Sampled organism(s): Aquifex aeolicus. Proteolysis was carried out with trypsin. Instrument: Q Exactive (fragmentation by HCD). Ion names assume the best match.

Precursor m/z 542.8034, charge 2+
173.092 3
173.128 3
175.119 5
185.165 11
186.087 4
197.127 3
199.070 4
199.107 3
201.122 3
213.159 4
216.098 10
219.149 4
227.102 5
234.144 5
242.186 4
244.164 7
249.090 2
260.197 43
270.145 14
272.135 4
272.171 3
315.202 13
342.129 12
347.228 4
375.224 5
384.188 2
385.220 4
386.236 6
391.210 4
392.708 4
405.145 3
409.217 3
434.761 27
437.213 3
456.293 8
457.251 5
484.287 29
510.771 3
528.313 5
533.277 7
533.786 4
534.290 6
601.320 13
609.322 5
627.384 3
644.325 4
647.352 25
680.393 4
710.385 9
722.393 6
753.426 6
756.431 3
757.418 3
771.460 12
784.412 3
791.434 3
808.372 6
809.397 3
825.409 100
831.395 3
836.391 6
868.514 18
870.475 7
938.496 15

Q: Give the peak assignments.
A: 260.20 (y2 +LK) | 375.22 (y3 +D) | 601.32 (y5 +PE) | 272.14 (b2 +RD) | 385.22 (b3 +L) | 484.29 (b4 +V) | 710.39 (b6 +PE) | 825.41 (b7 +D) | 938.50 (b8 +L) | 242.19 (y2-H2O) | 456.29 (a4) | 534.29 (p-NH3 2+) | 197.13 (VP internal) | 199.11 (PE-CO internal) | 227.10 (PE internal) | 342.13 (PED internal)

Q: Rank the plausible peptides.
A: RDLVPEDLK
Chance of being right: 0.99
Not ruled out: -
Likely co-fragmented peptide: VLNEVVNAPK (2+, m/z 541.81): 213.16 (b2) | 244.16 (y2) | 315.20 (y3) | 528.31 (y5) | 627.38 (y6) | 756.43 (y7)